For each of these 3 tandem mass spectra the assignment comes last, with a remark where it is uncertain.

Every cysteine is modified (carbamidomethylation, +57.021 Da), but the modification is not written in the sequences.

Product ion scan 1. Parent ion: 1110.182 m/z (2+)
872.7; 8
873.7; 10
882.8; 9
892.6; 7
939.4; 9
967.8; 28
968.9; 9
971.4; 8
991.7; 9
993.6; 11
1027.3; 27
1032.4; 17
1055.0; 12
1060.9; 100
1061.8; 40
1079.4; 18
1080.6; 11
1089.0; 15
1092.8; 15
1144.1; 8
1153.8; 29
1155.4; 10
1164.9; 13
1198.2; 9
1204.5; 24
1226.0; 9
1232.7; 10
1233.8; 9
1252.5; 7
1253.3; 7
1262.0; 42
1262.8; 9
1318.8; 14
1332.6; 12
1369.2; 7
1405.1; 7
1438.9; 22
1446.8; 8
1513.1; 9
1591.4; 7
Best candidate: unknown

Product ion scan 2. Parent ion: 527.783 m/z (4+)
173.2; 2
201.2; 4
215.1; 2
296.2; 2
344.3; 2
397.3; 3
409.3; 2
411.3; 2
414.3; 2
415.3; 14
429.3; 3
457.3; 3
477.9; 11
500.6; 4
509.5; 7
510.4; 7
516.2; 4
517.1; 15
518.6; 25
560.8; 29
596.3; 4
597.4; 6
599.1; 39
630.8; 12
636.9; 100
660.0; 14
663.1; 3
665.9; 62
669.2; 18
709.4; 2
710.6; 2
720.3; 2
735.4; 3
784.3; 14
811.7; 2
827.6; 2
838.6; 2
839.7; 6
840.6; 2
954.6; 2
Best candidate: LSLDIPSNHRPVTSDKNSK
Posterior probability: 95%
Annotation: 735.4 -> y_13++, 784.3 -> y_14++, 560.8 -> y_15+++, 599.1 -> y_16+++, 636.9 -> y_17+++, 201.2 -> b_2, 429.3 -> b_4, 477.9 -> b_13+++, 517.1 -> y_14-H2O+++, 630.8 -> y_17-H2O+++, 173.2 -> a_2

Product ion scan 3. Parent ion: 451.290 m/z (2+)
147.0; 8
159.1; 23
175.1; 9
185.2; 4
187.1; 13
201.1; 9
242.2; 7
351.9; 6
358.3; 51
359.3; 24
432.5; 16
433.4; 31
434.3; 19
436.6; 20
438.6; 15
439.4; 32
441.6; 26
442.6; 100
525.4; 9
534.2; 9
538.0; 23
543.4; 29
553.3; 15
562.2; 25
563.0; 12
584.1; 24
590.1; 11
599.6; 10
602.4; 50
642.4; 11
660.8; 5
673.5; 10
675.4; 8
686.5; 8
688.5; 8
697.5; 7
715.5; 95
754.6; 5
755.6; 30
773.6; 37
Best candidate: SVIKDVLK
Posterior probability: 80%
Annotation: 359.3 -> y_3, 602.4 -> y_5, 715.5 -> y_6, 358.3 -> y_6++, 187.1 -> b_2, 543.4 -> b_5, 642.4 -> b_6, 755.6 -> b_7, 242.2 -> y_2-H2O, 697.5 -> y_6-H2O, 525.4 -> b_5-H2O, 159.1 -> a_2, 442.6 -> prec-H2O++

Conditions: The biological material was derived from Staphylococcus aureus subsp. aureus str. Newman. Proteolysis: trypsin. Low-resolution MS/MS; allow 0.5 m/z on fragment masses.